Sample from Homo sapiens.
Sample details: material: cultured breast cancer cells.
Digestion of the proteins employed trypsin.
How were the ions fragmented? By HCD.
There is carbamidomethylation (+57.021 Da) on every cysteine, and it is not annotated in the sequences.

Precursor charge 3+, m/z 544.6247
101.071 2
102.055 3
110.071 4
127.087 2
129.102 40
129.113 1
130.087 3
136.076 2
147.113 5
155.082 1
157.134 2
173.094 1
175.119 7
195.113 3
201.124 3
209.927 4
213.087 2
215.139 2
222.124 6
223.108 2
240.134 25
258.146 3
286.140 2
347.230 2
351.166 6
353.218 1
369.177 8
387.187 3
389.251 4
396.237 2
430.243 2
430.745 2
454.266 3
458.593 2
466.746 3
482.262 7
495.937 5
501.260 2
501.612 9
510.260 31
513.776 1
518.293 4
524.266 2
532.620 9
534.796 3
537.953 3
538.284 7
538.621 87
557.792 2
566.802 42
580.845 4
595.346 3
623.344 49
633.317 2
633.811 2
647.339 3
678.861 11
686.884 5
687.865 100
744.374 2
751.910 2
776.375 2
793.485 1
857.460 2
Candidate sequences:
- EKELLSREEELTR (almost certain)
Molecular formula: C68H118N20O26 | Calculated monoisotopic mass: 1630.8526 Da | Precursor mass error: -0.2 ppm | Protein match: Mitogen-activated protein kinase kinase kinase 11 (MAP3K11, Q16584) | Protein positions: 414-426 | Species: Homo sapiens
Identified fragments:
mz,ion
102.06,a1+
129.11,R immonium
175.12,y1+
201.12,int. LS
215.14,int. LT
240.13,b2-H2O+
258.15,b2+
369.18,b3-H2O+
387.19,b3+
389.25,y3+
466.75,y7++
482.26,b4-H2O+
501.61,y12+++
510.26,y8++
518.29,y4+
538.62,parent-H2O+++
557.79,b9++
566.80,y9++
595.35,b5-H2O+
623.34,y10++
647.34,y5+
678.86,b11++
687.87,y11++
751.91,y12++
776.38,y6+